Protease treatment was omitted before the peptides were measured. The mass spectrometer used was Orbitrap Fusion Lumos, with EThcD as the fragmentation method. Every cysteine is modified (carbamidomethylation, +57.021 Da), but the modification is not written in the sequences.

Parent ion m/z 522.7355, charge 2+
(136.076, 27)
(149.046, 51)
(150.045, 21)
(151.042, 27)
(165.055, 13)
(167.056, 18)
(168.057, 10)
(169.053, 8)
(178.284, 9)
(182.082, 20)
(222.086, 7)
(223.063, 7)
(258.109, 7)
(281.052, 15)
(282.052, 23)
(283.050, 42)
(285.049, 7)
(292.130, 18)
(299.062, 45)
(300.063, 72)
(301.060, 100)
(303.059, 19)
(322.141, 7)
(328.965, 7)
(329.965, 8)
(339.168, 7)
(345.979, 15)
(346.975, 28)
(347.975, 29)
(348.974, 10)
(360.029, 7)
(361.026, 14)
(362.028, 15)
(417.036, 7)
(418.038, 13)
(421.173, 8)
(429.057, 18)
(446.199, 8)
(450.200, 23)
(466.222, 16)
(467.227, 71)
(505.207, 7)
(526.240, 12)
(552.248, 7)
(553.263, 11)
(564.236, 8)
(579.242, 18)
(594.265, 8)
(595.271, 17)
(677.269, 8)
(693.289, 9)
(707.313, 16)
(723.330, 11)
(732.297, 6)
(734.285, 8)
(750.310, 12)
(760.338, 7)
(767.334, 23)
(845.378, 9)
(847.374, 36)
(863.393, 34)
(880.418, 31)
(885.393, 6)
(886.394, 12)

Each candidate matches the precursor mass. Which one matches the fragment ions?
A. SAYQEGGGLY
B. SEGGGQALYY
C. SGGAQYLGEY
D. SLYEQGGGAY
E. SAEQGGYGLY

Answer: A (SAYQEGGGLY). Counting the matched b, y, c and z ions gives 15 for A, 3 for B, 4 for C, 4 for D and 7 for E.

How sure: 0.99
Explained peaks:
136.076 → Y immonium
182.082 → y1
322.141 → b3
339.168 → c3
421.173 → int. YQE
450.200 → b4
466.222 → c4-1
467.227 → c4
579.242 → b5
595.271 → y6
693.289 → b7
707.313 → z7
723.330 → y7
732.297 → b8-18
750.310 → b8
767.334 → c8
845.378 → b9-18
863.393 → b9
880.418 → c9
886.394 → y8